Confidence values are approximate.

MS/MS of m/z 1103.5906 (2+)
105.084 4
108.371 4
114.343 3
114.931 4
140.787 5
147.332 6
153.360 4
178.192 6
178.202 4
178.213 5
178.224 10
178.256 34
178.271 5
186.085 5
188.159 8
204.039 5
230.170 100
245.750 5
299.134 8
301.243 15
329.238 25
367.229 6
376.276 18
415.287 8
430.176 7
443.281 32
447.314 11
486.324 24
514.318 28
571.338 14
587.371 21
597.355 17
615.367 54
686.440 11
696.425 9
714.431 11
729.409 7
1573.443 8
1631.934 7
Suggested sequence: [TMT6plex]-VNATVPSNMMSVNGQAK[TMT6plex]
Chance of being right: 0.90
Molecular formula: C87[13C]8H162N24[15N]2O29S2
Precursor error: +0.7 ppm
Share of listed intensity explained: 73%
Cleavages seen: 7 of 16
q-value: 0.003
Measured neutral mass: 2205.167 Da
Stretches of unproven order: P6-Q15
Ions assigned: 230.170 tag ion; 299.134 internal-PSN; 301.243 a1; 329.238 b1; 376.276 y1; 415.287 a2; 430.176 internal-PSNM; 443.281 b2; 447.314 y2; 486.324 a3; 514.318 b3; 587.371 a4; 597.355 b4-H2O; 615.367 b4; 686.440 a5; 696.425 b5-H2O; 714.431 b5; 729.409 y5-NH3

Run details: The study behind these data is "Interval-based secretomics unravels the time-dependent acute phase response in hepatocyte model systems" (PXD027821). organism=Homo sapiens. Sample conditions: material: secretome (cell culture supernatant). Protein digestion was performed with trypsin. The data come from Q Exactive.